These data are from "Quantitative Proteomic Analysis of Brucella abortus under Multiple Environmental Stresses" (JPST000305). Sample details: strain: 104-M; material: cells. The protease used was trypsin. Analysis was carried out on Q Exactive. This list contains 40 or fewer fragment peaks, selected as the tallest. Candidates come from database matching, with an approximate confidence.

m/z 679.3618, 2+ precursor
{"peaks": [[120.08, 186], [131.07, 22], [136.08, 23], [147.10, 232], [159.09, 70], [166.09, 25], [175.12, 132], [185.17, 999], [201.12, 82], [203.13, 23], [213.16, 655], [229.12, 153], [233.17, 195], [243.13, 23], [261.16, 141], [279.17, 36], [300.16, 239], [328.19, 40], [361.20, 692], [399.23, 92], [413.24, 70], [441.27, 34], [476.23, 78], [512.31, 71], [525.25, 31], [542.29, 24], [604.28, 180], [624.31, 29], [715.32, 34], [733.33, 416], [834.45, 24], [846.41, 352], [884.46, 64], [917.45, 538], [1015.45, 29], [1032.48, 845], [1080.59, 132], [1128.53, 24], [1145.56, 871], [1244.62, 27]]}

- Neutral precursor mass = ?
  In daltons, 1356.709, from (m/z − 1.00728) × 2.

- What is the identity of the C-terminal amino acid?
  R (arginine).

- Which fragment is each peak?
  Imm-W: 159.09
y1: 175.12
a2: 185.17
int. ID-CO: 201.12
b2: 213.16
int. ID: 229.12
int. LE: 243.13
int. IDA: 300.16
int. VID: 328.19
y2: 361.20
int. VIDA: 399.23
int. IDAL: 413.24
b4: 441.27
y3: 476.23
b5: 512.31
y4: 604.28
y5-H2O: 715.32
y5: 733.33
y6: 846.41
y7: 917.45
y8-NH3: 1015.45
y8: 1032.48
y9-NH3: 1128.53
y9: 1145.56
y10: 1244.62

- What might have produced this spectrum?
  {"LVIDALEQDWR": "99%"}

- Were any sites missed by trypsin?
  There are none.

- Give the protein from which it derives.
  RNA methyltransferase, TrmH family (BruAb1_0146, Q57FM6), residues 63 to 73.

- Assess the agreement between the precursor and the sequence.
  The m/z calculates to 679.3592, so the error is +3.9 ppm.

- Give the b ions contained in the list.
  b2, b4 and b5.